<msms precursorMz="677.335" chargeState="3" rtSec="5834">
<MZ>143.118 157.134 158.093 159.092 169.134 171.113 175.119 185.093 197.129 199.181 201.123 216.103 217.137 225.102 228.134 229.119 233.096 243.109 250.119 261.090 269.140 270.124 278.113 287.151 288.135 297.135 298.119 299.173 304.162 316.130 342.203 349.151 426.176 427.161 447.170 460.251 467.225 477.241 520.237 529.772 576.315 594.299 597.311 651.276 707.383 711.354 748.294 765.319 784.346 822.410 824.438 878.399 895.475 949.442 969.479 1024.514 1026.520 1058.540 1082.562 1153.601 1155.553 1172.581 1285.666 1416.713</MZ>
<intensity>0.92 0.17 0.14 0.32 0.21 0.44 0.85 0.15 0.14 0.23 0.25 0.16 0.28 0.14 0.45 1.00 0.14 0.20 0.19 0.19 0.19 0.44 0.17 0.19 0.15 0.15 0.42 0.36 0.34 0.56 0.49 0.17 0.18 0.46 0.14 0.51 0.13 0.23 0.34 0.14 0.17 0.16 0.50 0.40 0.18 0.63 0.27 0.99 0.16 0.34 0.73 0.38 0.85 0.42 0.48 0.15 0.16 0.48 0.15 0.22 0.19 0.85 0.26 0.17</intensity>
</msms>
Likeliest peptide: AVQWEMINYALNHGIDR, high
Mods: none
Elemental formula: C90H136N26O26S
Explained intensity: 40%
Measured neutral mass: 2028.983 Da
Cleavage: one end was not made by the enzyme
Annotated peaks: 143.118 (a2), 895.475 (y8), 1172.581 (y10), 175.119 (y1), 824.438 (y7), 711.354 (y6), 460.251 (y4), 597.311 (y5), 1058.540 (y9), 171.113 (b2), 299.173 (b3), 159.092 (imm. W), 1285.666 (y11), 1155.553 (y10-17), 349.151 (internal NYA), 1416.713 (y12), 158.093 (y1-17), 529.772 (y9(2+)), 447.170 (internal WEM)

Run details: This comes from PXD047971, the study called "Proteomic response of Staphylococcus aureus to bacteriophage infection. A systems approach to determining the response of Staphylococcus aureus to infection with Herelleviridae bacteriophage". The sample was sourced from Staphylococcus aureus. Experimental condition: strain: SA191REV (sequence type 239); material: cells; medium: LB. Digested with trypsin. Instrument: Q Exactive HF.